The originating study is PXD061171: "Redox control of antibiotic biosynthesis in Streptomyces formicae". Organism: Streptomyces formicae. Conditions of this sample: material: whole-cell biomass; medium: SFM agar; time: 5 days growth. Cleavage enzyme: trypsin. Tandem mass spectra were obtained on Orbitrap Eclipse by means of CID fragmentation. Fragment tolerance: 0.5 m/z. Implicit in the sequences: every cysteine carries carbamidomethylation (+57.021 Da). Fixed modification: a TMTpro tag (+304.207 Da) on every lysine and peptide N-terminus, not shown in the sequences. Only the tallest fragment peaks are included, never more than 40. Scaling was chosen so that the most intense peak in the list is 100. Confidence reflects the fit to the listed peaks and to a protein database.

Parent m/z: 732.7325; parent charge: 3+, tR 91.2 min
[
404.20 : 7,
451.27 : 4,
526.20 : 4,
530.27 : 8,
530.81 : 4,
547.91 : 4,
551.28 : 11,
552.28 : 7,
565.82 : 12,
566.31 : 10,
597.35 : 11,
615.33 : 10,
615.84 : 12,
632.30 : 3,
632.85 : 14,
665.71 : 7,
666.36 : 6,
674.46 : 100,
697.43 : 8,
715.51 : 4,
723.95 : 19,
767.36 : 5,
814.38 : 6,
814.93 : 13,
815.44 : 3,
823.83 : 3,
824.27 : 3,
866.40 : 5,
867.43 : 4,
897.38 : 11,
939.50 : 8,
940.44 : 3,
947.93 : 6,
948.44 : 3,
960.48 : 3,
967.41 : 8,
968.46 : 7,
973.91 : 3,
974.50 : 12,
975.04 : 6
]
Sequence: VLVNDDVAVTDSLFTAGR [0.90]
PTMs: only the fixed ones; Molecular formula: C90[13C]7H159N23[15N]2O32; Share of listed intensity explained: 21%; Bonds covered: 5 of 17; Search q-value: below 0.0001; Neutral mass: 2195.176 Da; Residues whose order the peaks leave open: V1-D6, V7-A8, D11-L13, F14-R18
What each peak is:
551.28 y5+
866.40 y8+
967.41 y9+
960.48 b6+
565.82 b8++
615.84 b9++
814.38 b13-H2O++
897.38 y17++ or b14++
974.50 b16-H2O++ or b16-NH3++